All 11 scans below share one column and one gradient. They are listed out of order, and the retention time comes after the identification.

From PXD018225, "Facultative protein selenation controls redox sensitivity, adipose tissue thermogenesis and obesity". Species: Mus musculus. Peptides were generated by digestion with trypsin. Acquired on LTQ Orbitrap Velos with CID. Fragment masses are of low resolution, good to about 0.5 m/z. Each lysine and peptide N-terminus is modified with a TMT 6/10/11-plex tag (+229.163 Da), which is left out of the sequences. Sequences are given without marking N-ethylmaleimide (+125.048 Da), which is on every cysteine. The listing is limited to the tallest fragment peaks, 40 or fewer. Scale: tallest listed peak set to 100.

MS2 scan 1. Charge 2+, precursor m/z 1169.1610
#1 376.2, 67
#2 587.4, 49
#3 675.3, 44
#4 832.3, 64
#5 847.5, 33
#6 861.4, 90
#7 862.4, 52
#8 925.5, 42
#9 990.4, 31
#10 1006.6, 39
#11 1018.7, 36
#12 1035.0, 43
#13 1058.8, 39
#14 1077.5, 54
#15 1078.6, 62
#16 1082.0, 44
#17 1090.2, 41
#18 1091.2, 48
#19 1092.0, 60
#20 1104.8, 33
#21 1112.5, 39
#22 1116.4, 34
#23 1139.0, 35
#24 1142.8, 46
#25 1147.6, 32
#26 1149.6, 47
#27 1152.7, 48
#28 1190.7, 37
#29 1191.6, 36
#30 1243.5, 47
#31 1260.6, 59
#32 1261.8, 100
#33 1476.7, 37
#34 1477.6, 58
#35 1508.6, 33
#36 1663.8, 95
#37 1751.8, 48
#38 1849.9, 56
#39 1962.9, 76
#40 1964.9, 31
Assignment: KMENWLSEWWLK [99%]
Peak labels:
#1 376.2, 67 <y1>
#2 587.4, 49 <b1>
#3 675.3, 44 <y3>
#4 832.3, 64 <?>
#5 847.5, 33 <b3>
#6 861.4, 90 <y4>
#7 862.4, 52 <y4 M+1>
#8 925.5, 42 <?>
#9 990.4, 31 <y5>
#10 1006.6, 39 <?>
#11 1018.7, 36 <?>
#12 1035.0, 43 <?>
#13 1058.8, 39 <?>
#14 1077.5, 54 <y6>
#15 1078.6, 62 <?>
#16 1082.0, 44 <?>
#17 1090.2, 41 <?>
#18 1091.2, 48 <?>
#19 1092.0, 60 <?>
#20 1104.8, 33 <?>
#21 1112.5, 39 <?>
#22 1116.4, 34 <?>
#23 1139.0, 35 <?>
#24 1142.8, 46 <?>
#25 1147.6, 32 <b5>
#26 1149.6, 47 <?>
#27 1152.7, 48 <?>
#28 1190.7, 37 <y7>
#29 1191.6, 36 <?>
#30 1243.5, 47 <?>
#31 1260.6, 59 <b6>
#32 1261.8, 100 <?>
#33 1476.7, 37 <b8>
#34 1477.6, 58 <?>
#35 1508.6, 33 <?>
#36 1663.8, 95 <?>
#37 1751.8, 48 <?>
#38 1849.9, 56 <?>
#39 1962.9, 76 <?>
#40 1964.9, 31 <?>
Eluted at 109.2 min

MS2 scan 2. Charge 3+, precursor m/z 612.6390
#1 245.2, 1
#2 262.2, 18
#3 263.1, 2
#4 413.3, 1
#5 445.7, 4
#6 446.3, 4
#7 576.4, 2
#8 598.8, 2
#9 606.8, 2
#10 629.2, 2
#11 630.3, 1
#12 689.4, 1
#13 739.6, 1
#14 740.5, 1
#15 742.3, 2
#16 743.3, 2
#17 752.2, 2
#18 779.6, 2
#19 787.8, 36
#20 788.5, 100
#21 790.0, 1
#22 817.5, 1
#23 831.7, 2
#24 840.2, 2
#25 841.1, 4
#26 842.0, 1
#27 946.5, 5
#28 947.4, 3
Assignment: QSMLQEMPERDSR [99%]
Peak labels:
#1 245.2, 1 <?>
#2 262.2, 18 <y2>
#3 263.1, 2 <?>
#4 413.3, 1 <?>
#5 445.7, 4 <y7^2>
#6 446.3, 4 <?>
#7 576.4, 2 <?>
#8 598.8, 2 <?>
#9 606.8, 2 <?>
#10 629.2, 2 <?>
#11 630.3, 1 <?>
#12 689.4, 1 <?>
#13 739.6, 1 <?>
#14 740.5, 1 <?>
#15 742.3, 2 <?>
#16 743.3, 2 <?>
#17 752.2, 2 <?>
#18 779.6, 2 <?>
#19 787.8, 36 <b11^2>
#20 788.5, 100 <?>
#21 790.0, 1 <?>
#22 817.5, 1 <?>
#23 831.7, 2 <?>
#24 840.2, 2 <?>
#25 841.1, 4 <?>
#26 842.0, 1 <?>
#27 946.5, 5 <b6>
#28 947.4, 3 <b6 M+1>
Eluted at 22.6 min

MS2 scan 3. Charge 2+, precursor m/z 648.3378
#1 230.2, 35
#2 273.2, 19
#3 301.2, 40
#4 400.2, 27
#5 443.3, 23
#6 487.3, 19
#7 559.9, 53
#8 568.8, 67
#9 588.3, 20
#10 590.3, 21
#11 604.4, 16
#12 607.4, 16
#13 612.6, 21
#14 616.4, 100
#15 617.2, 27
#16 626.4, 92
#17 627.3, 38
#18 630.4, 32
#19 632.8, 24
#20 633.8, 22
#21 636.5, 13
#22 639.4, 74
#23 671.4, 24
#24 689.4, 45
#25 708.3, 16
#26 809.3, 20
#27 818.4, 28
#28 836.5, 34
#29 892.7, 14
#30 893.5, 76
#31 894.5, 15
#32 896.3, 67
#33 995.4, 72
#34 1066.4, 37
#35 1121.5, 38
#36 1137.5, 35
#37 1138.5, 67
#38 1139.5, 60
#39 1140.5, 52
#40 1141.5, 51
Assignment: AVSTTFGCR [99%]
Peak labels:
#1 230.2, 35 <?>
#2 273.2, 19 <a1>
#3 301.2, 40 <b1>
#4 400.2, 27 <b2>
#5 443.3, 23 <?>
#6 487.3, 19 <b3>
#7 559.9, 53 <?>
#8 568.8, 67 <?>
#9 588.3, 20 <b4>
#10 590.3, 21 <?>
#11 604.4, 16 <?>
#12 607.4, 16 <y4>
#13 612.6, 21 <?>
#14 616.4, 100 <?>
#15 617.2, 27 <?>
#16 626.4, 92 <?>
#17 627.3, 38 <?>
#18 630.4, 32 <?>
#19 632.8, 24 <?>
#20 633.8, 22 <?>
#21 636.5, 13 <?>
#22 639.4, 74 <prec-H2O^2>
#23 671.4, 24 <b5-H2O>
#24 689.4, 45 <b5>
#25 708.3, 16 <y5>
#26 809.3, 20 <y6>
#27 818.4, 28 <b6-H2O>
#28 836.5, 34 <b6>
#29 892.7, 14 <?>
#30 893.5, 76 <b7>
#31 894.5, 15 <b7 M+1>
#32 896.3, 67 <y7>
#33 995.4, 72 <y8>
#34 1066.4, 37 <?>
#35 1121.5, 38 <b8>
#36 1137.5, 35 <?>
#37 1138.5, 67 <?>
#38 1139.5, 60 <?>
#39 1140.5, 52 <?>
#40 1141.5, 51 <?>
Eluted at 30.2 min

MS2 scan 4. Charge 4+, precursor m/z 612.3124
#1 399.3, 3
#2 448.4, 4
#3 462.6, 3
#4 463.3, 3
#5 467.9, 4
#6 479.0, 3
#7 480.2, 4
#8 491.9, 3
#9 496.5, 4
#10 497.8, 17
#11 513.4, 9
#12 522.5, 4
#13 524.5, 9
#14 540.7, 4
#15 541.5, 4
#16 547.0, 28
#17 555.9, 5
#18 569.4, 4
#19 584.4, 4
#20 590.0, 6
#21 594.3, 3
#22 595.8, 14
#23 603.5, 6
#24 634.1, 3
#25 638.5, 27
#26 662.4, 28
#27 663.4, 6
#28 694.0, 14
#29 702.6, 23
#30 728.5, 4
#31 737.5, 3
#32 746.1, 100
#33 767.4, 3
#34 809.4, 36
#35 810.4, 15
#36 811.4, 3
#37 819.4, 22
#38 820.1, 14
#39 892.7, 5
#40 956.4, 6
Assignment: AFVDFFSQCLHEEYK [99%]
Peak labels:
#1 399.3, 3 <?>
#2 448.4, 4 <b2>
#3 462.6, 3 <?>
#4 463.3, 3 <?>
#5 467.9, 4 <?>
#6 479.0, 3 <?>
#7 480.2, 4 <?>
#8 491.9, 3 <?>
#9 496.5, 4 <?>
#10 497.8, 17 <y9^3>
#11 513.4, 9 <b7-H2O^2>
#12 522.5, 4 <?>
#13 524.5, 9 <y6^2>
#14 540.7, 4 <?>
#15 541.5, 4 <?>
#16 547.0, 28 <y10^3 or b3>
#17 555.9, 5 <?>
#18 569.4, 4 <?>
#19 584.4, 4 <?>
#20 590.0, 6 <?>
#21 594.3, 3 <?>
#22 595.8, 14 <y11^3>
#23 603.5, 6 <?>
#24 634.1, 3 <?>
#25 638.5, 27 <y7^2>
#26 662.4, 28 <b4>
#27 663.4, 6 <b4 M+1>
#28 694.0, 14 <?>
#29 702.6, 23 <y8^2>
#30 728.5, 4 <?>
#31 737.5, 3 <?>
#32 746.1, 100 <y9^2>
#33 767.4, 3 <?>
#34 809.4, 36 <b5>
#35 810.4, 15 <b5 M+1>
#36 811.4, 3 <?>
#37 819.4, 22 <y10^2>
#38 820.1, 14 <?>
#39 892.7, 5 <?>
#40 956.4, 6 <b6>
Eluted at 107.3 min

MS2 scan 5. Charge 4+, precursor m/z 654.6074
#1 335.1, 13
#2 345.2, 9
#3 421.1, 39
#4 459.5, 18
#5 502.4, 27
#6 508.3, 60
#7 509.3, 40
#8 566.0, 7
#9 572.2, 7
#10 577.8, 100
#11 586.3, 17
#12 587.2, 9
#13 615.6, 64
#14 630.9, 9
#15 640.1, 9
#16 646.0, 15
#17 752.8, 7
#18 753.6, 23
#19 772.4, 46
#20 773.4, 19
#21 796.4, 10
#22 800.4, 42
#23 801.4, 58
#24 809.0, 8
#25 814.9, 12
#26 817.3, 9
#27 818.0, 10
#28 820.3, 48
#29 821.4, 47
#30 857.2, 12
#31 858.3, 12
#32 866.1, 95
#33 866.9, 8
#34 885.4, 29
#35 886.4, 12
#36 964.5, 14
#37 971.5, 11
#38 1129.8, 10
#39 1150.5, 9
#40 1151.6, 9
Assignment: QCADLPEEDEELRKK [99%]
Peak labels:
#1 335.1, 13 <?>
#2 345.2, 9 <?>
#3 421.1, 39 <?>
#4 459.5, 18 <y7^3>
#5 502.4, 27 <?>
#6 508.3, 60 <?>
#7 509.3, 40 <?>
#8 566.0, 7 <?>
#9 572.2, 7 <y10-NH3^3>
#10 577.8, 100 <y10^3>
#11 586.3, 17 <b2>
#12 587.2, 9 <?>
#13 615.6, 64 <y11^3>
#14 630.9, 9 <y6^2>
#15 640.1, 9 <?>
#16 646.0, 15 <?>
#17 752.8, 7 <y8^2>
#18 753.6, 23 <?>
#19 772.4, 46 <b4>
#20 773.4, 19 <b4 M+1>
#21 796.4, 10 <?>
#22 800.4, 42 <?>
#23 801.4, 58 <?>
#24 809.0, 8 <?>
#25 814.9, 12 <?>
#26 817.3, 9 <y9^2>
#27 818.0, 10 <?>
#28 820.3, 48 <?>
#29 821.4, 47 <?>
#30 857.2, 12 <?>
#31 858.3, 12 <?>
#32 866.1, 95 <y10^2>
#33 866.9, 8 <?>
#34 885.4, 29 <b5>
#35 886.4, 12 <b5 M+1>
#36 964.5, 14 <b6-H2O>
#37 971.5, 11 <?>
#38 1129.8, 10 <y14^2>
#39 1150.5, 9 <?>
#40 1151.6, 9 <?>
Eluted at 32.8 min

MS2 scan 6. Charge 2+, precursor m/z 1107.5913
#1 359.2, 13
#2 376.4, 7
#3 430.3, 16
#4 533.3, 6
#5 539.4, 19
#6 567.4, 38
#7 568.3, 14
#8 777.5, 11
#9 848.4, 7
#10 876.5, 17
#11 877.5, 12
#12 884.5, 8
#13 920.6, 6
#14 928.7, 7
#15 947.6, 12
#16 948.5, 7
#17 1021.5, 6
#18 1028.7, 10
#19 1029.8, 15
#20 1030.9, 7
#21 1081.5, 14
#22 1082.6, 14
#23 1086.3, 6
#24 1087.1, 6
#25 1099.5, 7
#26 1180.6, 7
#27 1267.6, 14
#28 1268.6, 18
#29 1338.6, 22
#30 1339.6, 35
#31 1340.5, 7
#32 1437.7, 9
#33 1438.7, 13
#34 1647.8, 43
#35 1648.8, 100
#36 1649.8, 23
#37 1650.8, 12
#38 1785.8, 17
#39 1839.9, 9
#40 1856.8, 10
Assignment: EAHPLVASVCNAYEK [99%]
Peak labels:
#1 359.2, 13 <b1>
#2 376.4, 7 <y1>
#3 430.3, 16 <b2>
#4 533.3, 6 <?>
#5 539.4, 19 <a3>
#6 567.4, 38 <b3>
#7 568.3, 14 <b3 M+1>
#8 777.5, 11 <b5>
#9 848.4, 7 <a6>
#10 876.5, 17 <b6>
#11 877.5, 12 <b6 M+1>
#12 884.5, 8 <?>
#13 920.6, 6 <?>
#14 928.7, 7 <y14^2>
#15 947.6, 12 <b7>
#16 948.5, 7 <b7 M+1>
#17 1021.5, 6 <?>
#18 1028.7, 10 <?>
#19 1029.8, 15 <?>
#20 1030.9, 7 <?>
#21 1081.5, 14 <y6>
#22 1082.6, 14 <?>
#23 1086.3, 6 <?>
#24 1087.1, 6 <?>
#25 1099.5, 7 <prec-NH3^2>
#26 1180.6, 7 <y7>
#27 1267.6, 14 <y8>
#28 1268.6, 18 <?>
#29 1338.6, 22 <y9>
#30 1339.6, 35 <?>
#31 1340.5, 7 <?>
#32 1437.7, 9 <y10>
#33 1438.7, 13 <?>
#34 1647.8, 43 <y12>
#35 1648.8, 100 <?>
#36 1649.8, 23 <?>
#37 1650.8, 12 <?>
#38 1785.8, 17 <?>
#39 1839.9, 9 <?>
#40 1856.8, 10 <?>
Eluted at 39.6 min

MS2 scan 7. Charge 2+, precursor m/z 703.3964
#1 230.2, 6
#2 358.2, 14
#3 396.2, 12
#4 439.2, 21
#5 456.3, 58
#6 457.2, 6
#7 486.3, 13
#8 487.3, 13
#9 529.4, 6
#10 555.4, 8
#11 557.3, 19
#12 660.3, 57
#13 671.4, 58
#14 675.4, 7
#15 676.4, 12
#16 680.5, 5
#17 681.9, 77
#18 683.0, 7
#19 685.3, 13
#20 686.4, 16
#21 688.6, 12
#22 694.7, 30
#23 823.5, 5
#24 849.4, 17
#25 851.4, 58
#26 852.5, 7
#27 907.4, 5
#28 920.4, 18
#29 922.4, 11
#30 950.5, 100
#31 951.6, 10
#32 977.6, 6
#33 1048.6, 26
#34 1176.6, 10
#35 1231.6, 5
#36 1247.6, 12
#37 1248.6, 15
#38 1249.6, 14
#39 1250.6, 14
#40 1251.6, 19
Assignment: QQAFFVPPSR [99%]
Peak labels:
#1 230.2, 6 <?>
#2 358.2, 14 <b1>
#3 396.2, 12 <?>
#4 439.2, 21 <y4-NH3>
#5 456.3, 58 <y4>
#6 457.2, 6 <y4 M+1>
#7 486.3, 13 <b2>
#8 487.3, 13 <?>
#9 529.4, 6 <a3>
#10 555.4, 8 <y5>
#11 557.3, 19 <b3>
#12 660.3, 57 <?>
#13 671.4, 58 <?>
#14 675.4, 7 <?>
#15 676.4, 12 <a4>
#16 680.5, 5 <?>
#17 681.9, 77 <?>
#18 683.0, 7 <?>
#19 685.3, 13 <y6-NH3>
#20 686.4, 16 <b4-H2O>
#21 688.6, 12 <?>
#22 694.7, 30 <prec-H2O^2>
#23 823.5, 5 <a5>
#24 849.4, 17 <y7>
#25 851.4, 58 <b5>
#26 852.5, 7 <b5 M+1>
#27 907.4, 5 <?>
#28 920.4, 18 <y8>
#29 922.4, 11 <?>
#30 950.5, 100 <b6>
#31 951.6, 10 <b6 M+1>
#32 977.6, 6 <?>
#33 1048.6, 26 <y9>
#34 1176.6, 10 <?>
#35 1231.6, 5 <b9>
#36 1247.6, 12 <?>
#37 1248.6, 15 <?>
#38 1249.6, 14 <?>
#39 1250.6, 14 <?>
#40 1251.6, 19 <?>
Eluted at 32.5 min

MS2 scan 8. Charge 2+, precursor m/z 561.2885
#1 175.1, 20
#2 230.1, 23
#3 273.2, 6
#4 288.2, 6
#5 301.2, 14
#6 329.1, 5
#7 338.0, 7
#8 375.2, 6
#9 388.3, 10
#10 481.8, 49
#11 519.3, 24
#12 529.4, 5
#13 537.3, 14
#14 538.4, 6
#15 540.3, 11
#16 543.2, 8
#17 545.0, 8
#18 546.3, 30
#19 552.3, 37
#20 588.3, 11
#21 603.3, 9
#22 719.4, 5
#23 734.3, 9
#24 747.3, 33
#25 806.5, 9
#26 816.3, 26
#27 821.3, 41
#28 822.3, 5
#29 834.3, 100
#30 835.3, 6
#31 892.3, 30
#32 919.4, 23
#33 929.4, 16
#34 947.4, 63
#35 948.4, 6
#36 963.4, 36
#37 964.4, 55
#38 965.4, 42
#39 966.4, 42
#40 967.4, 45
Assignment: ASMCSIR [99%]
Peak labels:
#1 175.1, 20 <y1>
#2 230.1, 23 <?>
#3 273.2, 6 <a1>
#4 288.2, 6 <y2>
#5 301.2, 14 <b1>
#6 329.1, 5 <?>
#7 338.0, 7 <?>
#8 375.2, 6 <y3>
#9 388.3, 10 <b2>
#10 481.8, 49 <?>
#11 519.3, 24 <b3>
#12 529.4, 5 <?>
#13 537.3, 14 <?>
#14 538.4, 6 <?>
#15 540.3, 11 <?>
#16 543.2, 8 <?>
#17 545.0, 8 <?>
#18 546.3, 30 <?>
#19 552.3, 37 <prec-H2O^2>
#20 588.3, 11 <?>
#21 603.3, 9 <y4>
#22 719.4, 5 <a4>
#23 734.3, 9 <y5>
#24 747.3, 33 <b4>
#25 806.5, 9 <?>
#26 816.3, 26 <b5-H2O>
#27 821.3, 41 <y6>
#28 822.3, 5 <y6 M+1>
#29 834.3, 100 <b5>
#30 835.3, 6 <b5 M+1>
#31 892.3, 30 <?>
#32 919.4, 23 <a6>
#33 929.4, 16 <b6-H2O>
#34 947.4, 63 <b6>
#35 948.4, 6 <b6 M+1>
#36 963.4, 36 <?>
#37 964.4, 55 <?>
#38 965.4, 42 <?>
#39 966.4, 42 <?>
#40 967.4, 45 <?>
Eluted at 25.0 min

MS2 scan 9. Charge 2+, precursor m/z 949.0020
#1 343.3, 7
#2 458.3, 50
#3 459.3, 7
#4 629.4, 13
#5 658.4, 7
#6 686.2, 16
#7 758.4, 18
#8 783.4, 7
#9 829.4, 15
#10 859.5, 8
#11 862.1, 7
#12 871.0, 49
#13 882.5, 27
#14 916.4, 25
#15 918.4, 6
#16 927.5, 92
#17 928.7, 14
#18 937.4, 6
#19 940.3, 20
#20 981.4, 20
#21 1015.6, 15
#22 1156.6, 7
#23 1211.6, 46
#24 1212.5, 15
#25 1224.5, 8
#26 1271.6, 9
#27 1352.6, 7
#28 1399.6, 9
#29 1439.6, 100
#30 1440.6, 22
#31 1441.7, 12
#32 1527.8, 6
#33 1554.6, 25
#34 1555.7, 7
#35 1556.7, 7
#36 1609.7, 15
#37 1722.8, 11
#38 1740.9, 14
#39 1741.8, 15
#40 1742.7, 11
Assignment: LDCPVVGWQQELR [99%]
Peak labels:
#1 343.3, 7 <b1>
#2 458.3, 50 <b2>
#3 459.3, 7 <b2 M+1>
#4 629.4, 13 <?>
#5 658.4, 7 <a3>
#6 686.2, 16 <b3>
#7 758.4, 18 <?>
#8 783.4, 7 <b4>
#9 829.4, 15 <?>
#10 859.5, 8 <y6>
#11 862.1, 7 <?>
#12 871.0, 49 <?>
#13 882.5, 27 <b5>
#14 916.4, 25 <y7>
#15 918.4, 6 <?>
#16 927.5, 92 <?>
#17 928.7, 14 <?>
#18 937.4, 6 <?>
#19 940.3, 20 <?>
#20 981.4, 20 <b6>
#21 1015.6, 15 <y8>
#22 1156.6, 7 <?>
#23 1211.6, 46 <y10>
#24 1212.5, 15 <y10 M+1>
#25 1224.5, 8 <b8>
#26 1271.6, 9 <?>
#27 1352.6, 7 <b9>
#28 1399.6, 9 <?>
#29 1439.6, 100 <y11>
#30 1440.6, 22 <y11 M+1>
#31 1441.7, 12 <?>
#32 1527.8, 6 <?>
#33 1554.6, 25 <y12>
#34 1555.7, 7 <y12 M+1>
#35 1556.7, 7 <?>
#36 1609.7, 15 <b11>
#37 1722.8, 11 <b12>
#38 1740.9, 14 <?>
#39 1741.8, 15 <?>
#40 1742.7, 11 <?>
Eluted at 92.6 min

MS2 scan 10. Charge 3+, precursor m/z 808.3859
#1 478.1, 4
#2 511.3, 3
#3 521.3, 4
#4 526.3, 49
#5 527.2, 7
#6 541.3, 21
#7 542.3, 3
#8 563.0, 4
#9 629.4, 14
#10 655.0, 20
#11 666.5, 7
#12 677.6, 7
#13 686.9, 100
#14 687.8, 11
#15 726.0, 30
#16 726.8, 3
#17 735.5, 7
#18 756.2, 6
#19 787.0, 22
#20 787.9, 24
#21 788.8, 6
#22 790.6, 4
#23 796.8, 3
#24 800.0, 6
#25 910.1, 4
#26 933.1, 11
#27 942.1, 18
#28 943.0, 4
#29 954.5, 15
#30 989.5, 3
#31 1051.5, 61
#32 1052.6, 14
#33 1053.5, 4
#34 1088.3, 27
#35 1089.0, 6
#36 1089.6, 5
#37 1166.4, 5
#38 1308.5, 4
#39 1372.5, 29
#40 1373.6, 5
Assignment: WLHCM[Oxidation]TDDPPTTNPPTAR [99%]
Peak labels:
#1 478.1, 4 <?>
#2 511.3, 3 <b2-H2O>
#3 521.3, 4 <b5^2>
#4 526.3, 49 <y10^2>
#5 527.2, 7 <?>
#6 541.3, 21 <y5>
#7 542.3, 3 <y5 M+1>
#8 563.0, 4 <?>
#9 629.4, 14 <b7^2>
#10 655.0, 20 <?>
#11 666.5, 7 <b3>
#12 677.6, 7 <?>
#13 686.9, 100 <b8^2>
#14 687.8, 11 <?>
#15 726.0, 30 <?>
#16 726.8, 3 <?>
#17 735.5, 7 <b9^2>
#18 756.2, 6 <?>
#19 787.0, 22 <?>
#20 787.9, 24 <?>
#21 788.8, 6 <?>
#22 790.6, 4 <?>
#23 796.8, 3 <?>
#24 800.0, 6 <?>
#25 910.1, 4 <?>
#26 933.1, 11 <b13-H2O^2>
#27 942.1, 18 <b13^2>
#28 943.0, 4 <?>
#29 954.5, 15 <y9>
#30 989.5, 3 <?>
#31 1051.5, 61 <y10>
#32 1052.6, 14 <y10 M+1>
#33 1053.5, 4 <?>
#34 1088.3, 27 <?>
#35 1089.0, 6 <?>
#36 1089.6, 5 <b16^2>
#37 1166.4, 5 <y11>
#38 1308.5, 4 <?>
#39 1372.5, 29 <b8>
#40 1373.6, 5 <b8 M+1>
Eluted at 35.6 min

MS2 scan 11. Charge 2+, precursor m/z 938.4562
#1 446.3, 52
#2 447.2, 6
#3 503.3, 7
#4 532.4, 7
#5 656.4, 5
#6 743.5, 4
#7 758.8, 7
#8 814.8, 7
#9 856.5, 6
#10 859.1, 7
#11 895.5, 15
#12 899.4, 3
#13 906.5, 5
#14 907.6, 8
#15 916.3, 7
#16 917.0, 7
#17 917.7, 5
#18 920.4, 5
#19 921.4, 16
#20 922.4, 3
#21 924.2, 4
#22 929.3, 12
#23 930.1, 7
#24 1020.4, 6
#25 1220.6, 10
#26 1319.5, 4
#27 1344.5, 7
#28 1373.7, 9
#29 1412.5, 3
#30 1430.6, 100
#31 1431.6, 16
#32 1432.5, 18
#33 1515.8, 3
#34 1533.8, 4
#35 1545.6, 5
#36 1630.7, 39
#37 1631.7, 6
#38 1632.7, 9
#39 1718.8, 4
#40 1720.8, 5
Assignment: TDPISLSNCTEDAR [99%]
Peak labels:
#1 446.3, 52 <b2>
#2 447.2, 6 <b2 M+1>
#3 503.3, 7 <?>
#4 532.4, 7 <?>
#5 656.4, 5 <b4>
#6 743.5, 4 <b5>
#7 758.8, 7 <?>
#8 814.8, 7 <?>
#9 856.5, 6 <b6>
#10 859.1, 7 <?>
#11 895.5, 15 <?>
#12 899.4, 3 <?>
#13 906.5, 5 <?>
#14 907.6, 8 <?>
#15 916.3, 7 <y7-NH3>
#16 917.0, 7 <?>
#17 917.7, 5 <?>
#18 920.4, 5 <?>
#19 921.4, 16 <?>
#20 922.4, 3 <?>
#21 924.2, 4 <?>
#22 929.3, 12 <prec-H2O^2>
#23 930.1, 7 <?>
#24 1020.4, 6 <y8>
#25 1220.6, 10 <y10>
#26 1319.5, 4 <?>
#27 1344.5, 7 <?>
#28 1373.7, 9 <?>
#29 1412.5, 3 <y12-H2O>
#30 1430.6, 100 <y12>
#31 1431.6, 16 <y12 M+1>
#32 1432.5, 18 <?>
#33 1515.8, 3 <b11>
#34 1533.8, 4 <?>
#35 1545.6, 5 <y13>
#36 1630.7, 39 <b12>
#37 1631.7, 6 <b12 M+1>
#38 1632.7, 9 <?>
#39 1718.8, 4 <?>
#40 1720.8, 5 <?>
Eluted at 44.6 min